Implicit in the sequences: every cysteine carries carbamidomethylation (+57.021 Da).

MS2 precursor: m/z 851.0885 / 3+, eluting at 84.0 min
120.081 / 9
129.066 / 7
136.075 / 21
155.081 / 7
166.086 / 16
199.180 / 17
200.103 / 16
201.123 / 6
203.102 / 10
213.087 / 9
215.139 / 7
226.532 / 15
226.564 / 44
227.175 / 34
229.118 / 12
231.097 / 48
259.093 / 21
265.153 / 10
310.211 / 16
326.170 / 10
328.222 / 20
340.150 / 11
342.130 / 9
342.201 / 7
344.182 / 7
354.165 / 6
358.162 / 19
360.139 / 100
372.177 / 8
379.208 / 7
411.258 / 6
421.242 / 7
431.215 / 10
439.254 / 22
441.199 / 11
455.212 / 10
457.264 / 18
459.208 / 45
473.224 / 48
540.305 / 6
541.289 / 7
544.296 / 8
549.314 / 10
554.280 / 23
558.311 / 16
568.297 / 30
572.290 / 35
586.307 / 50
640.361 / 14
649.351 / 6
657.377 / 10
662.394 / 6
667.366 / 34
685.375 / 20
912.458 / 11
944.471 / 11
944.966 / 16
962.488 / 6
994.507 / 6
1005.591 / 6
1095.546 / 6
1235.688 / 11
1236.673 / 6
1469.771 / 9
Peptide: GAAYTTVGDVM[Oxidation]SFTETNKLGIFGR
Reliability: 90%
Close rivals: none found
PTMs: oxidation on M11
Mass error: +0.5 ppm
Bond coverage: 9 of 23
Protein: Uncharacterized protein (CBS1_09925, A0AAE6CEC7)
Protein positions: 88-111
Observed mass: 2550.244 Da
Residues the ladder does not order: G1-A2, Y4-V7, G8-M11, S12-F13, T14-E15, T16-K18, G20-I21, F22-R24
Fragment assignments: 136.08 = immonium Y; 944.97 = y17(2+) 13C; 200.10 = b3; 944.47 = y17(2+); 1235.69 = y11; 549.31 = y5; 1469.77 = y13; 120.08 = immonium F; 129.07 = b2; 379.21 = y3; 1005.59 = y9; 662.39 = y6

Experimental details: The sample under study is from Fervidobacterium changbaicum. Experimental condition: strain: CBS-1; genome: CP026721. The proteins were cleaved with trypsin. Instrument used: Orbitrap Exploris 480.